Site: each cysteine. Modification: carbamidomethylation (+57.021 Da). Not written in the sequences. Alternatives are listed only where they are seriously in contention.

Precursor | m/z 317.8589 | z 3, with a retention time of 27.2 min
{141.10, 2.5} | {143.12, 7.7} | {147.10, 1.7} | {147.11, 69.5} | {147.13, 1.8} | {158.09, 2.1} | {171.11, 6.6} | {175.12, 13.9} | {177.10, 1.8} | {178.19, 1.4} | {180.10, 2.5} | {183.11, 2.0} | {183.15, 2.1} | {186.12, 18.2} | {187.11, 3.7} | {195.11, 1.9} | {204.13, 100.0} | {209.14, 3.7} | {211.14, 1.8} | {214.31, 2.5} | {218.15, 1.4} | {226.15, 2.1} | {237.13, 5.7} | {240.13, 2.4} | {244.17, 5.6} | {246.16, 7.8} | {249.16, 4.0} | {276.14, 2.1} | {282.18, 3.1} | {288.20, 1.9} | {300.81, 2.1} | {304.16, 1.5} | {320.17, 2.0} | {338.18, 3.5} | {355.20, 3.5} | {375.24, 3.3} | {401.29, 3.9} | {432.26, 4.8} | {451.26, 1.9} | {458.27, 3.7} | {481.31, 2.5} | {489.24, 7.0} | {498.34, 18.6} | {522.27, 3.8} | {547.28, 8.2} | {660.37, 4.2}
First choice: HVTLKEPK
P(correct): 98%
PTMs: none
Chemical formula: C43H74N12O12
Theoretical neutral mass: 950.5549 Da
Precursor mass error: -0.0 ppm
Intensity explained: 28%
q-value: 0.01
Organism: Rattus norvegicus
Order not shown by the fragments: H1-V2
Interpreted peaks: 147.11 y1 | 187.11 y3^2 | 209.14 a2 | 226.15 y2-H2O | 237.13 b2 | 244.17 y2 | 320.17 b3-H2O | 338.18 b3 | 355.20 y3-H2O | 451.26 b4

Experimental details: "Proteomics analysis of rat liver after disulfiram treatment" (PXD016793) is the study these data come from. The origin of the sample is Rattus norvegicus. Sample conditions: strain: Sprague-Dawley; material: liver; treatment: none (standard diet alone); dose: 0 mg/kg body weight; medium: standard diet; time: 12 weeks. Cleaved with trypsin. Mass spectrometer: Q Exactive. Fragmentation method: HCD.